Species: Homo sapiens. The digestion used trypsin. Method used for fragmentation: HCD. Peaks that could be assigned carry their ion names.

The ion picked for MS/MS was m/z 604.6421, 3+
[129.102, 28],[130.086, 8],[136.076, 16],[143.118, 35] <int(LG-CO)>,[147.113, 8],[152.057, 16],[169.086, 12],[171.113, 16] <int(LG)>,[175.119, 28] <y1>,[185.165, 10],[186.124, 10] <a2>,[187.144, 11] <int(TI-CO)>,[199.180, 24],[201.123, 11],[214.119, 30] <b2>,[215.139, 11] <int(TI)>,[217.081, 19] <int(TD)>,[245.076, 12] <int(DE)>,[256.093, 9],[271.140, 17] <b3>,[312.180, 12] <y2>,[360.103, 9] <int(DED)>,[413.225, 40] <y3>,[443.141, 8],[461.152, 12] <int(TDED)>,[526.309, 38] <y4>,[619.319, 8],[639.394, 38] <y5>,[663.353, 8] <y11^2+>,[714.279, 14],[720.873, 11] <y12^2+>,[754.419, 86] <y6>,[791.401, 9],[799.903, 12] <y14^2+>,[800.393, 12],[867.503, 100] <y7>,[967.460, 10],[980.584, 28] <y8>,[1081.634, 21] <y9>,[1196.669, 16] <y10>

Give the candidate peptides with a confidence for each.
* (carb)-GLGTDEDTIIDIITHR (confidence 0.99)

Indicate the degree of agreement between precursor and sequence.
Expected m/z 604.6426; deviation -0.9 ppm.

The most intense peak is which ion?
Peak m/z 867.503 -> y7: the last 7 residues (IDIITHR), charge 1+.

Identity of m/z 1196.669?
The peak at m/z 1196.669 is the ion y10, which here means the last 10 residues (DTIIDIITHR), charge 1+.

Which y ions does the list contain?
y1, y2, y3, y4, y5, y6, y7, y8, y9, y10, y11, y12 and y14.